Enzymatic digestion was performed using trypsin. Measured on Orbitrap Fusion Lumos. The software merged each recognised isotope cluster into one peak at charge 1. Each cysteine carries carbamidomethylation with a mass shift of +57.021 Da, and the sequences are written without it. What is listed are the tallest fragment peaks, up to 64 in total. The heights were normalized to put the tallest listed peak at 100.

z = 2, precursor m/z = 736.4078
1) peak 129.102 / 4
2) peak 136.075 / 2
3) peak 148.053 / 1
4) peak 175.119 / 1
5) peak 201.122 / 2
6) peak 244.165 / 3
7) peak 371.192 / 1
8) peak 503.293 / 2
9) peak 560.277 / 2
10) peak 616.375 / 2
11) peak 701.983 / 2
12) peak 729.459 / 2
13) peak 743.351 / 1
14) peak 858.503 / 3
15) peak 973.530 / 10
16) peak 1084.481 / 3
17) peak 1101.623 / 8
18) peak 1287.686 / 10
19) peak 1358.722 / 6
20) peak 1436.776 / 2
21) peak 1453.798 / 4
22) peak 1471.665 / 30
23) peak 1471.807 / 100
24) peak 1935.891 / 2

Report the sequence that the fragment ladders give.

The precursor's neutral mass is 1470.801 Da, given m/z 736.4078 and charge 2+.

Take water plus a proton (19.018) as the start and read the y series from the C-terminus:
y1 175.119: +156.101 = R
y? 503.293: +328.174 = a gap that this step does not resolve
y? 616.375: +113.082 = L/I
y? 729.459: +113.084 = L/I
y? 858.503: +129.044 = E
y? 973.530: +115.027 = D
y? 1101.623: +128.093 = K
y? 1287.686: +186.063 = maybe W, or A + D, or E + G; order not shown
y? 1358.722: +71.036 = A
End of the y ladder to MH+: 113.09 = L/I

The b-ion series, read from the N-terminus, with a start of 1.007 (one proton):
b? 371.192: +370.185 = a gap that this step does not resolve
b? 743.351: +372.159 = a gap consistent with W + W

Putting the steps together: LA[186.063 Da]KDELL[328.174 Da]R. This is not a full sequence. Read L as L or I.

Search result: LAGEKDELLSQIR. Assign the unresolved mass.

186.063 Da is GE, whose residues add up to 186.064.
328.174 Da is SQI, whose residues add up to 328.175.
The whole peptide comes to 1470.804 Da, against 1470.801 measured.

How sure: firm, 99%
Peak labels: 175.119 [y1], 503.293 [y4], 616.375 [y5], 729.459 [y6], 858.503 [y7], 973.530 [y8], 1101.623 [y9], 1287.686 [y11], 1358.722 [y12], 371.192 [b4], 743.351 [b7], 1471.807 [prec]